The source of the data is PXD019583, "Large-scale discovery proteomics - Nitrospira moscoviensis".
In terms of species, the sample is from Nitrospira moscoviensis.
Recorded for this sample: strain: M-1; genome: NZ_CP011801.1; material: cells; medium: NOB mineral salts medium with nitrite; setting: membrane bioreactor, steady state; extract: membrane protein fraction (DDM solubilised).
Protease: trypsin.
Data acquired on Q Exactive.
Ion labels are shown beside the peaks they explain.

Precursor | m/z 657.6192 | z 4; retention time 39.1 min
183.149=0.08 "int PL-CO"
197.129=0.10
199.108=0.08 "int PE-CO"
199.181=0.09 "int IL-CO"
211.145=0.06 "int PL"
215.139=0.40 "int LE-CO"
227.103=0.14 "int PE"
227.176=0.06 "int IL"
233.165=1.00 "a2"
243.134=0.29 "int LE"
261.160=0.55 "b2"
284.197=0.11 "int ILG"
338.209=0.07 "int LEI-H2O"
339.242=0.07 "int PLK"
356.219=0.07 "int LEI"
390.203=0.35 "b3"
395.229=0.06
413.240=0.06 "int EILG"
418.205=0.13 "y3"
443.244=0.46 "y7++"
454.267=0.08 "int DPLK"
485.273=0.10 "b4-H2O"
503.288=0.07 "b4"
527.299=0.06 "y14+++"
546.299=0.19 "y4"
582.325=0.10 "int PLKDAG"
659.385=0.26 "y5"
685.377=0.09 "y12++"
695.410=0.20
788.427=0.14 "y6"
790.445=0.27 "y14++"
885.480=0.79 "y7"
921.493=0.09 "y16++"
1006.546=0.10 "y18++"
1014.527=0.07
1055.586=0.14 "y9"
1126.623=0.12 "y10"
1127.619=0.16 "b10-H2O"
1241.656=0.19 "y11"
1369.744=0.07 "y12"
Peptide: FLEILGIFDPLKDAGLPELKQDR - confident
Theoretical neutral mass: 2626.4370 Da; Share of listed intensity explained: 94%; Bond coverage: 15 of 22; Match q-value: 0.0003; Protein match: Small ribosomal subunit protein bS16 (rpsP, A0A0K2GGK0); Residues: 33-55; Organism: Nitrospira moscoviensis; Order not shown by the fragments: F1-L2, G6-I7, F8-D9, P10-L11, G15-L16, Q21-R23